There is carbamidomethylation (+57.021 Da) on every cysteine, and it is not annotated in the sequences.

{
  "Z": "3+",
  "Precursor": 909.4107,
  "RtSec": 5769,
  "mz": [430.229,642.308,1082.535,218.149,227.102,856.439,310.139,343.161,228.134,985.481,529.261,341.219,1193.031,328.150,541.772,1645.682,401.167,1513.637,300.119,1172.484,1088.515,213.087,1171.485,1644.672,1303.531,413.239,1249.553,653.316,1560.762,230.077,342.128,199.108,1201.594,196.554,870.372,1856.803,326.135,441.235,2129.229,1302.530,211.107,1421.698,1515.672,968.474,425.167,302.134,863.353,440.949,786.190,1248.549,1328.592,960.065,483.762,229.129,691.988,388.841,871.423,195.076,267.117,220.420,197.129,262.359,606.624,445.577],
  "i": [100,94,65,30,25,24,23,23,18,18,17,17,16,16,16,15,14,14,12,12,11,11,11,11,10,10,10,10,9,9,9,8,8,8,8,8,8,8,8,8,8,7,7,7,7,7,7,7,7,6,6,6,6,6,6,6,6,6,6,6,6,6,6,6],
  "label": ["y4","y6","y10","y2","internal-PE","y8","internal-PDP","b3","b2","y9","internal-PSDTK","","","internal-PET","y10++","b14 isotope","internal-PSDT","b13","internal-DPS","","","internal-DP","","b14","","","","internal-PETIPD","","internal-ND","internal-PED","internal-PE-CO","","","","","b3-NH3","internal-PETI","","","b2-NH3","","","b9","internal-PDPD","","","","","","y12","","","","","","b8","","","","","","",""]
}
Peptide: INDPSDTKPEDWDMPETIPDPDAK, 99%
Mods: none | Explained intensity: 70% | Backbone bonds with an ion: 12 of 23 | Protein match: Calreticulin (LOC115592024, A0A671Y4D4) | Residues: 226-249 | Protein's organism: Sparus aurata

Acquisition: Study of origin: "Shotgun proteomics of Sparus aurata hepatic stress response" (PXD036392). This one is from Sparus aurata. Conditions of this sample: material: liver; trial: overcrowding; time: 54 days. For digestion, trypsin was used. The instrument was Q Exactive.